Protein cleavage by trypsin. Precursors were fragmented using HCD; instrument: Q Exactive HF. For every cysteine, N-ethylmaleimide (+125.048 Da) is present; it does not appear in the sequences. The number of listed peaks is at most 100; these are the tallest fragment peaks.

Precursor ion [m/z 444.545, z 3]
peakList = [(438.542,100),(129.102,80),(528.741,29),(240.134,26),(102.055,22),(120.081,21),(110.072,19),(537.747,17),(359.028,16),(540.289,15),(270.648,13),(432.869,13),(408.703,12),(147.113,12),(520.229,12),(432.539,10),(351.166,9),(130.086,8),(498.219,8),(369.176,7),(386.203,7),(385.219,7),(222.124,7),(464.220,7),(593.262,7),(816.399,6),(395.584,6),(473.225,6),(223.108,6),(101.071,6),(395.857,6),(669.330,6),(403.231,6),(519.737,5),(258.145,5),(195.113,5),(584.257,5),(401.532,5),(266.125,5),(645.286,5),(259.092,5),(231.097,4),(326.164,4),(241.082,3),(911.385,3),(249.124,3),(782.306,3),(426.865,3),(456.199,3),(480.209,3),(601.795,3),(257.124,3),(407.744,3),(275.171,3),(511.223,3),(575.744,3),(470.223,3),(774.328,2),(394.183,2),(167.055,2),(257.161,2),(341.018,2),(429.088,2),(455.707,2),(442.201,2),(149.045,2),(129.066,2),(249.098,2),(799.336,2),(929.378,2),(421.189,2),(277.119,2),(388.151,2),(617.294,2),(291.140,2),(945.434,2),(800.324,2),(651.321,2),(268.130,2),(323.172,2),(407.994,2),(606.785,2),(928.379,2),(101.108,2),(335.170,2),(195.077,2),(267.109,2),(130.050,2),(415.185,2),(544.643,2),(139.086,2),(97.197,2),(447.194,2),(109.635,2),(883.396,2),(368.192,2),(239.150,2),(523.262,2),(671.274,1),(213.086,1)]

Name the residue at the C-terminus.
K, that is, lysine.

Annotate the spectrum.
y1 +K (147.113), y2 +Q (275.171), y3 +Q (403.231), y4 +H (540.289), y4++ (270.648), y5 +E (669.330), y5++ (335.170), y6 +F (816.399), y6++ (408.703), y7 +E (945.434), y7++ (473.225), y8++ +E (537.747), y9++ +K (601.795), y9+++ (401.532), b2 +EK (258.145), b9++ (593.262), y1-H2O (129.102), y1-NH3 (130.086), y2-H2O (257.161), y3-H2O (385.219), y3-NH3 (386.203), y4-NH3 (523.262), y5-H2O (651.321), y5-H2O++ (326.164), y7-H2O++ (464.220), y8-H2O++ (528.741), b2-H2O (240.134), b3-H2O (369.176), b4-H2O (498.219), b5-H2O (645.286), b6-H2O (774.328), b7-H2O (911.385), b7-H2O++ (456.199), b8-H2O++ (520.229), b9-H2O++ (584.257), a1 (102.055), prec-H2O+++ (438.542), int EE-CO (231.097), int EE-H2O (241.082), int EH-H2O (249.098), int EF-CO (249.124), int QQ (257.124), int EE (259.092), int HQ (266.125), int EH (267.109), int EF (277.119), int HQQ (394.183), immonium Q (101.071), immonium K (101.108), immonium H (110.072), immonium F (120.081)

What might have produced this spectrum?
1. EKEEFEHQQK [0.99]